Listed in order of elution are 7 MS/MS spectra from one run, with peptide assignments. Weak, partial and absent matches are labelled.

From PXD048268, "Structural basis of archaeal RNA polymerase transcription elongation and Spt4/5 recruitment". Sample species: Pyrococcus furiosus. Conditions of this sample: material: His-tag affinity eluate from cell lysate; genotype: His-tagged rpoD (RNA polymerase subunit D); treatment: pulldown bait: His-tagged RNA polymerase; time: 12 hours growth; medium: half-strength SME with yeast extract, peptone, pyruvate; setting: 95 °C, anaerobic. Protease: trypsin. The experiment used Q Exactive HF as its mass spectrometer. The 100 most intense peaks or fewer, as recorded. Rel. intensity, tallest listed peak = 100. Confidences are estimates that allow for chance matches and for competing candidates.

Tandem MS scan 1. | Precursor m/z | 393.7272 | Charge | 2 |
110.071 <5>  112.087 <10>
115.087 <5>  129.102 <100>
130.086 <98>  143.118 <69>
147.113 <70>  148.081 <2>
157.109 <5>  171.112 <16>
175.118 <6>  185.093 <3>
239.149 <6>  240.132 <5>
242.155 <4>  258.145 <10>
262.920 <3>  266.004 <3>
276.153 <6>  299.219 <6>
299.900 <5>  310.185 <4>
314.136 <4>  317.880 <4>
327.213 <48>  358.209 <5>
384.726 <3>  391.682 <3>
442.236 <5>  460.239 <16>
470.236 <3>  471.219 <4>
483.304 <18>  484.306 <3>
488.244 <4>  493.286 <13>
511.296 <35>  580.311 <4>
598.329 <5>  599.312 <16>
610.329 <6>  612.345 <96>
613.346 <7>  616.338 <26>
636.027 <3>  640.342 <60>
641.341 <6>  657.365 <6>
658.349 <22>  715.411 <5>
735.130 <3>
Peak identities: nothing assigned
Matches: unknown

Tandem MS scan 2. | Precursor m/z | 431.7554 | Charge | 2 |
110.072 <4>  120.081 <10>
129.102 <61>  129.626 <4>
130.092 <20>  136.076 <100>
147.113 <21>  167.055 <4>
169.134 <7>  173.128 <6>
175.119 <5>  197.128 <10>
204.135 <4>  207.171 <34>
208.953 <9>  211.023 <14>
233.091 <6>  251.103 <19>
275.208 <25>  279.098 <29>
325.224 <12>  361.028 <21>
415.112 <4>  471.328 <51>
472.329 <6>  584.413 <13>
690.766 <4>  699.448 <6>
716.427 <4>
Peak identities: 129.10 y1-H2O, 136.08 imm Y, 147.11 y1, 169.13 internal-PV-CO, 197.13 internal-PV, 251.10 a2, 275.21 y2, 279.10 b2, 325.22 internal-PVK, 471.33 y4, 472.33 y4 13C, 584.41 y5
Matches: {"YDIPVKK": 0.90}
Cleavages seen: 4 of 6; From protein: Chromosome partitioning protein ParB (PFDSM3638_01755, A0A5C0XQG6)

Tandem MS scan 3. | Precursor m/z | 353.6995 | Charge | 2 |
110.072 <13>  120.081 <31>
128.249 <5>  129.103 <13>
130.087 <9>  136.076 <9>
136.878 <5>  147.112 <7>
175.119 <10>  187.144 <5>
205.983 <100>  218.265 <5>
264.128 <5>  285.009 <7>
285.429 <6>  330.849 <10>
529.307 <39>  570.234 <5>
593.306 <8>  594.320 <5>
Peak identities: nothing assigned
Matches: none found

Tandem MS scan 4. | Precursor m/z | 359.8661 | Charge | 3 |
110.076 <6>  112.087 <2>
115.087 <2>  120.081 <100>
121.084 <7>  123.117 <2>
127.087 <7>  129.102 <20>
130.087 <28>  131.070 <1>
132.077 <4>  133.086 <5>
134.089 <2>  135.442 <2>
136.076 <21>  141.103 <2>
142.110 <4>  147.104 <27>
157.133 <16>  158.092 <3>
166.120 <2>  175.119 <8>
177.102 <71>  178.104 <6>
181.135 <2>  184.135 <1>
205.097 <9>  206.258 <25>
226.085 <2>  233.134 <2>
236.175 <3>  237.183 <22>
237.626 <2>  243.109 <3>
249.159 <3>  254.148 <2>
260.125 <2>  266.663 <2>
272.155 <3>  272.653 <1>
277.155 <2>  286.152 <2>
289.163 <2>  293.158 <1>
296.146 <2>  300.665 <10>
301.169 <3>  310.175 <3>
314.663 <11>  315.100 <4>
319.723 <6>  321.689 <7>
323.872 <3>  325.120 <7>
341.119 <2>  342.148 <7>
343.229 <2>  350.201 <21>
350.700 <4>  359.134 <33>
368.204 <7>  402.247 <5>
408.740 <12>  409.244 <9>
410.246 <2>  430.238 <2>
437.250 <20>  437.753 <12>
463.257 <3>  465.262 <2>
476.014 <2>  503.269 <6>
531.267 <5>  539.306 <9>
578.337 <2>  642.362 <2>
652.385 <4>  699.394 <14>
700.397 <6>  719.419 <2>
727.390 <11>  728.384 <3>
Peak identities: 112.09 imm R-NH3, 120.08 imm F, 121.08 imm F 13C, 129.10 y1-H2O, 130.09 y1-NH3, 136.08 imm Y, 177.10 a2, 178.10 a2 13C, 205.10 b2, 368.20 internal-GPGR, 408.74 y7++, 409.24 y7++ 13C, 437.25 y8++, 437.75 y8++ 13C, 719.42 y6
Matches: {"GFGPGRYPVK": 0.70, "none of these": 0.30}

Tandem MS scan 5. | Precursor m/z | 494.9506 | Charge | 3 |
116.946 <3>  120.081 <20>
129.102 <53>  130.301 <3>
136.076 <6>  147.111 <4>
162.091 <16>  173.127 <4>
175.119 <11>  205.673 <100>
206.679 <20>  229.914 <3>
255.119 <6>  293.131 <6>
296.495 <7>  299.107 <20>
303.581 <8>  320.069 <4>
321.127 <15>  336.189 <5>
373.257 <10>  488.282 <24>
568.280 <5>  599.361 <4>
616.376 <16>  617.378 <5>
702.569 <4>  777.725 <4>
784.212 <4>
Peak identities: nothing assigned
Matches: not identified

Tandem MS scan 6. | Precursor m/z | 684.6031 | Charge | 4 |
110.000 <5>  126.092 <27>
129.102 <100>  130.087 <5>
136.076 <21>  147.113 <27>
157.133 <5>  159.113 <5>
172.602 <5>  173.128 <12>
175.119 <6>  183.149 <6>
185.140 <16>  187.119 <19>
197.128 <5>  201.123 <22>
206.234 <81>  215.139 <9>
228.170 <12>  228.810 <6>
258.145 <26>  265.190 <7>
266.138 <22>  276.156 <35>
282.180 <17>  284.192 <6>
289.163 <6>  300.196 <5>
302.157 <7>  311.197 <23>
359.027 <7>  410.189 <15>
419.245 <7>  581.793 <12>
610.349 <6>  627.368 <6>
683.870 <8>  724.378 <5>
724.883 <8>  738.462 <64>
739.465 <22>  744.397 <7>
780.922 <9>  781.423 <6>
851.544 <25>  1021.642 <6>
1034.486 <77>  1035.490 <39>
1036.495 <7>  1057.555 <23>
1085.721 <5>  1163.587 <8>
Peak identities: nothing assigned
Matches: unassigned

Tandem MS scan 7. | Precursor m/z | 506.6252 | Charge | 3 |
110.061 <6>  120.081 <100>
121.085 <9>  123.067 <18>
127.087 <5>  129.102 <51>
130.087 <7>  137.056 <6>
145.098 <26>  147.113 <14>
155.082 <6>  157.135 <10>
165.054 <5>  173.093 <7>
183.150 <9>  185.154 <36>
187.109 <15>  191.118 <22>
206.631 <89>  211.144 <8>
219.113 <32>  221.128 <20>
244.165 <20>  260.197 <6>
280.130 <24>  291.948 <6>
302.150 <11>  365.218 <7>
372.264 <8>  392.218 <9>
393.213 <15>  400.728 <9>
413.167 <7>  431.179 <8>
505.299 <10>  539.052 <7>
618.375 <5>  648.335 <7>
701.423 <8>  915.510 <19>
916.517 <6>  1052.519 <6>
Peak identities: 120.08 imm F, 121.09 imm F 13C, 129.10 y1-H2O, 130.09 y1-NH3, 145.10 a2, 147.11 y1, 155.08 b2-H2O, 173.09 b2, 244.17 y2, 302.15 b3-H2O, 372.26 y3, 431.18 internal-DVDT, 701.42 y6, 915.51 y8, 916.52 y8 13C
Matches: {"ATFALVDVDTLKPK": 0.90}
Cleavages seen: 6 of 13; From protein: Metallophosphatase family protein (PFDSM3638_06440, A0A5C0XQB6)